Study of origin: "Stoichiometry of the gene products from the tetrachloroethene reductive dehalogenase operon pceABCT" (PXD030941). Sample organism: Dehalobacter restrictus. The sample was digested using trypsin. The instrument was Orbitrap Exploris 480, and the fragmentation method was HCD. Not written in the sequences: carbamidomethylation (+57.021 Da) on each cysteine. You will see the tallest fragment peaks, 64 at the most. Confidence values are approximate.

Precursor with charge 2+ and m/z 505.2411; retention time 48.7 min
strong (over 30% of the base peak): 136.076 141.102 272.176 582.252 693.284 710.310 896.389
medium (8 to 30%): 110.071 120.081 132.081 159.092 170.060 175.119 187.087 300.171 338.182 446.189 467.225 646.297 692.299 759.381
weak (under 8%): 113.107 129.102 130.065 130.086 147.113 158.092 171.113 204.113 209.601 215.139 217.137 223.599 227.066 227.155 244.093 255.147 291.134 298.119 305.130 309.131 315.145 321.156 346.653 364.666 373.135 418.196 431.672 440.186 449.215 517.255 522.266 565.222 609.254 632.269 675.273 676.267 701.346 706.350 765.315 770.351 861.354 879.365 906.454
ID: IWQDEYR
Estimated confidence: 99%
Elemental formula: C46H64N12O14
Explained intensity: 60%
Source protein: Adenylosuccinate lyase (GQ588_05365, A0A857DIE7)
Organism: Dehalobacter restrictus
Fragment assignments: 136.076 (Imm-Y) | 158.092 (y1-NH3+) | 159.092 (Imm-W) | 175.119 (y1+) | 244.093 (internal-QD) | 272.176 (a2+) | 300.171 (b2+) | 315.145 (internal-WQ) | 321.156 (y2-NH3+) | 338.182 (y2+) | 346.653 (y5-H2O++) | 373.135 (internal-QDE) | 440.186 (y6-NH3++) | 449.215 (y3-H2O+) | 467.225 (y3+) | 565.222 (y4-NH3+) | 582.252 (y4+) | 692.299 (y5-H2O+) | 693.284 (y5-NH3+) | 710.310 (y5+) | 879.365 (y6-NH3+) | 896.389 (y6+)
Further peaks fit a co-eluting peptide: HGNHYFIEMNPR (3+, m/z 505.57): 309.131 (b3+) | 446.189 (b4+) | 517.255 (y4+) | 609.254 (b5+) | 646.297 (y5+) | 759.381 (y6+) | 906.454 (y7+)